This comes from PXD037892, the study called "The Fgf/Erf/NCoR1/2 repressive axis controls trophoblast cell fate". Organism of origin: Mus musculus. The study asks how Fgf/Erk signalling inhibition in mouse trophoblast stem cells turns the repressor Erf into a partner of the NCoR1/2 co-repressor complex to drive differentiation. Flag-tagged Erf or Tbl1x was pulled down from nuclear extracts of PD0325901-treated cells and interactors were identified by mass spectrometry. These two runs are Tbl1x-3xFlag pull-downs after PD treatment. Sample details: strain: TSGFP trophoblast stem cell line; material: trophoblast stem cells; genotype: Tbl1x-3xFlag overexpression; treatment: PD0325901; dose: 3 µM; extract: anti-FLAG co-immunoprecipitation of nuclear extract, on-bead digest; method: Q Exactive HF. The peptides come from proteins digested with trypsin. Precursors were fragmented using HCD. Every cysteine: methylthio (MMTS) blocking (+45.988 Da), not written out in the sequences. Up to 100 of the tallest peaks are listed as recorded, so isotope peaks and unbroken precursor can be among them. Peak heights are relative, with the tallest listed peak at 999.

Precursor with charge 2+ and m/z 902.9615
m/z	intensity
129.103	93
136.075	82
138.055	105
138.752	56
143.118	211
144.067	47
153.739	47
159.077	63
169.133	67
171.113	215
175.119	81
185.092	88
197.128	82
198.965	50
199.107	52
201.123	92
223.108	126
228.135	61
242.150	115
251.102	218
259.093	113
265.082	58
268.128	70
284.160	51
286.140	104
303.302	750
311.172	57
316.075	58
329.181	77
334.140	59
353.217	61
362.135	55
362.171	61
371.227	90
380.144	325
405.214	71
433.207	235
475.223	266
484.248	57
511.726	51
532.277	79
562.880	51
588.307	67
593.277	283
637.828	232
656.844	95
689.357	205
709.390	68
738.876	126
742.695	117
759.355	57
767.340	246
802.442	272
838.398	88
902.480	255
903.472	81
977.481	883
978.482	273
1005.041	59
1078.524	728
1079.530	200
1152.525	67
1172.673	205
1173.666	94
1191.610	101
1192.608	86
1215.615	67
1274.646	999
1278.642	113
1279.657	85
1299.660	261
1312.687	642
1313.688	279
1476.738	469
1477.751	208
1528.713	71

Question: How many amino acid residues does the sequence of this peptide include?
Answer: 18 amino acid residues.

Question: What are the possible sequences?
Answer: GLASPTSITPISSPLCSK
P(correct): 0.99

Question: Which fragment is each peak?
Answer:
593.28 → y5
767.34 → y7
977.48 → y9
1078.52 → y10
1191.61 → y11
1278.64 → y12
1476.74 → y14
738.88 → y14^2
171.11 → b2
242.15 → b3
329.18 → b4
129.10 → y1-H2O
311.17 → b4-H2O
709.39 → b8-H2O
143.12 → a2
268.13 → int. SPT-H2O
286.14 → int. SPT
978.48 → y9 isotope
1079.53 → y10 isotope
1192.61 → y11 isotope
1477.75 → y14 isotope

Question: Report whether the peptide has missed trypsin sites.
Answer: There are none.

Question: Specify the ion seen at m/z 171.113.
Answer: The annotation at m/z 171.113 is b2, which stands for the first 2 residues (GL), charge 1+.

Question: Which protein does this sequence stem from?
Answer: Supervillin (Svil, Q8K4L3), residues 1178 to 1195.